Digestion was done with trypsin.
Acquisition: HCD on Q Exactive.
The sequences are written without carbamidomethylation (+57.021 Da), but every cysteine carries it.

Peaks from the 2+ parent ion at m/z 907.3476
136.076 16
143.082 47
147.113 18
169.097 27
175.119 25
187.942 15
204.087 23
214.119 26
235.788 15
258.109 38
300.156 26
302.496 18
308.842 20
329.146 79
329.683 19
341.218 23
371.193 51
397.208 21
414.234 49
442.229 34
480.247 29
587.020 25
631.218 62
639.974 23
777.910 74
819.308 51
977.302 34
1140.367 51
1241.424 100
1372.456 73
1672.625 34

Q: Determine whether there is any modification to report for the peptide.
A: No.

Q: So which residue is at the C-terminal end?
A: Aspartate, i.e. D.

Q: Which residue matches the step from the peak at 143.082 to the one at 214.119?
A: Here the gap is 71.037, a match for alanine (A) with its residue mass of 71.037.

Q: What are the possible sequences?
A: AAADLMTYCDAHACED 0.99

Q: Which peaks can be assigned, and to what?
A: 136.076 [Y immonium], 143.082 [b(2)], 214.119 [b(3)], 258.109 [AAD internal], 300.156 [ADL internal], 329.146 [b(4)], 371.193 [AADL internal], 414.234 [a(5)], 442.229 [b(5)], 631.218 [y(5)], 977.302 [y(8)], 1140.367 [y(9)], 1241.424 [y(10)], 1372.456 [y(11)]

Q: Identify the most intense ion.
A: The signal at m/z 1241.424 corresponds to y(10), namely the last 10 residues (TYCDAHACED), charge 1+.

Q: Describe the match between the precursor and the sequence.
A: The m/z should be 907.3449 in theory, so the error is +2.9 ppm.